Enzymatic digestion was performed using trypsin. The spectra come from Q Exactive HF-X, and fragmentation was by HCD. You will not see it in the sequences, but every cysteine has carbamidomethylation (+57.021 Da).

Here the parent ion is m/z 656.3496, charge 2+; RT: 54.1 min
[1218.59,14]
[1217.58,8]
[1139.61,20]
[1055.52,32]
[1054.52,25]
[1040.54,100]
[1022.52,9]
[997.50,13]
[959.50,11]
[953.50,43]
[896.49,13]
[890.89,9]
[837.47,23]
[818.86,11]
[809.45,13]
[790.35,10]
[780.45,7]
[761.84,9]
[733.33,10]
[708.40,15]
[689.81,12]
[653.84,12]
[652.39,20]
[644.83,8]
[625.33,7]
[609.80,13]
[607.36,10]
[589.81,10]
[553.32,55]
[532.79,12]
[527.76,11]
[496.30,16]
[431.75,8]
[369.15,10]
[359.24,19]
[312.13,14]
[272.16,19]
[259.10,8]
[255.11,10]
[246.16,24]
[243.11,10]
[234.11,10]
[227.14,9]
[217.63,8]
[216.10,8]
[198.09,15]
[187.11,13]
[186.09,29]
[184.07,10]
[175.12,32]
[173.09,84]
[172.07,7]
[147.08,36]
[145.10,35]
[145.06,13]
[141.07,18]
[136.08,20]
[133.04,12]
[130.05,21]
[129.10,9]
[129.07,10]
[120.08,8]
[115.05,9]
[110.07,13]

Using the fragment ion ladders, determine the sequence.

Charge 2+ and m/z 656.3496 put the neutral mass of the precursor at 1310.685 Da.

y series, C-terminal residue first, counted from water plus a proton (19.018):
y1 175.12: +156.10 = R
y2 246.16: +71.04 = A
y3 359.24: +113.08 = L/I
y5 607.36: +248.12 = a gap (could be F + T, in either order)
y6 708.40: +101.04 = T
y7 809.45: +101.05 = T
y8 896.49: +87.04 = S
y9 953.50: +57.01 = G
y10 1040.54: +87.04 = S
y11 1139.61: +99.07 = V
MH+ - last y ion: 172.08 = a gap (could be A + T, in either order)

b series (read from the N-terminus; start 1.007, a proton):
b2 173.09: +172.08 = a gap (could be A + T, in either order)
b3 272.16: +99.07 = V

From these steps alone: [172.08 Da]VSGSTT[248.12 Da]LAR. Mass does not tell L from I, so L stands for either.

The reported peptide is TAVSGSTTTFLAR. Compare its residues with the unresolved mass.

172.08 = TA (calculated 172.085)
248.12 = TF (calculated 248.116)
Total: 1310.683 Da calculated, 1310.685 Da from the precursor.

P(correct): 0.99
Annotated peaks:
ion	m/z
y10	1040.54
b2	173.09
y9	953.50
a2	145.10
y1	175.12
y2	246.16
y11	1139.61
y3	359.24
b3	272.16
y6	708.40
y7	809.45
y8	896.49
y5	607.36
y10-H2O	1022.52
imm. F	120.08
Probable co-eluting peptide: GGAGSGGGSCYGCGQVGHLAR/3 at m/z 655.62, with b2 115.05, b3 186.09, b4 243.11, y4 496.30, y5 553.32, y6 652.39, y7 780.45, y8 837.47, y9 997.50, y10 1054.52, y11 1217.58